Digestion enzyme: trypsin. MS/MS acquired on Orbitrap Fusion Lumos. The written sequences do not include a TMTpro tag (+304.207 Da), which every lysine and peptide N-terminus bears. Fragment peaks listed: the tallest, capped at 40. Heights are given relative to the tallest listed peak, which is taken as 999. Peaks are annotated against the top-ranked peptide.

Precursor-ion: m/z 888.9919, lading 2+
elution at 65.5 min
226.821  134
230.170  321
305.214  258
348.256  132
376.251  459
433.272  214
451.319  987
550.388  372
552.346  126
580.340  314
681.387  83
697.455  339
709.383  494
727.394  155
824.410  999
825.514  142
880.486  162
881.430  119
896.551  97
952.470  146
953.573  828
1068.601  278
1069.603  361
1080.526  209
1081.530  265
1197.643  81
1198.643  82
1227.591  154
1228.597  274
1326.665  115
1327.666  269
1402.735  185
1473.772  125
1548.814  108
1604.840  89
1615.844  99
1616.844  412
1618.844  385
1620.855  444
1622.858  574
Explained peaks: whole tag at 305.214, a1 at 348.256, b1 at 376.251, b2 at 433.272, y1 at 451.319, y2 at 550.388, a3 at 552.346, b3 at 580.340, a4 at 681.387, y3 at 697.455, b4 at 709.383, b5 at 824.410, y4 at 825.514, precursor-NH3(2+) at 880.486, b6 at 881.430, y5 at 896.551, b7 at 952.470, y6 at 953.573, y7 at 1068.601, y7+i at 1069.603, b8 at 1080.526, b8+i at 1081.530, y8 at 1197.643, y8+i at 1198.643, b9 at 1227.591, b10 at 1326.665
Top hit: AGFEN[+0.9840]GAQFVK [0.99]
Modified residues: deamidation on N5 | Calculated mass: 1775.9703 Da | Matched intensity: 69% | Backbone bonds with an ion: 10 of 10 | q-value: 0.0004 | From protein: Large ribosomal subunit protein uL3 (rplC, Q6MJ15) | Location: 85-95 | Species: Bdellovibrio bacteriovorus | Neutral mass: 1775.969 Da